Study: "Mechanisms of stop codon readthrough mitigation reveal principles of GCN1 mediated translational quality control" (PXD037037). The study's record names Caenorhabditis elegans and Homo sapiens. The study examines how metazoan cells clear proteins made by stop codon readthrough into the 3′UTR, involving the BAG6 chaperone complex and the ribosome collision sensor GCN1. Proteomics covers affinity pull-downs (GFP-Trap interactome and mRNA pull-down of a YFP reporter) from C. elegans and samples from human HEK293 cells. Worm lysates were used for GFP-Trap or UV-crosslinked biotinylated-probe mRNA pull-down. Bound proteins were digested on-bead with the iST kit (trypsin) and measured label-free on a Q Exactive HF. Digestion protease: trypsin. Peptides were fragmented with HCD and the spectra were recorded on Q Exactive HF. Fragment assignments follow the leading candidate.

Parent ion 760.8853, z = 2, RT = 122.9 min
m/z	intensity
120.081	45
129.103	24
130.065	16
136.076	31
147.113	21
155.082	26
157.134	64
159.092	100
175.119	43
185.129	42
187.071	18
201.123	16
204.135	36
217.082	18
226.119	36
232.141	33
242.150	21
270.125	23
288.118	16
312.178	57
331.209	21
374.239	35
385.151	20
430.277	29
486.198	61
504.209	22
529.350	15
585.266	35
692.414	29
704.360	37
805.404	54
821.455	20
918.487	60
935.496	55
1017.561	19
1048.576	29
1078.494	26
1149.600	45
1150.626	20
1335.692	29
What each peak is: 159.092 imm. W, 486.198 b4-H2O, 918.487 y10, 805.404 y9, 704.360 y8, 204.135 y2, 585.266 b5-H2O, 374.239 y4, 129.103 y1-H2O, 504.209 b4, 147.113 y1, 385.151 b3-H2O, 1017.561 y11, 217.082 b2
Assignment: DTWTVITGGTDGIGK, near certain, 99%
Monoisotopic mass: 1519.7518 Da | Mass error: +2.8 ppm | Backbone bonds with an ion: 8 of 14 | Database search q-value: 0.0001 | Species: Caenorhabditis elegans
Likely co-fragmented peptide: ALGETLNEYVVVGR [z=2] - 175.119 y1, 185.129 b2, 232.141 y2, 242.150 b3, 331.209 y3, 430.277 y4, 529.350 y5, 692.414 y6, 821.455 y7, 935.496 y8, 1048.576 y9, 1335.692 y12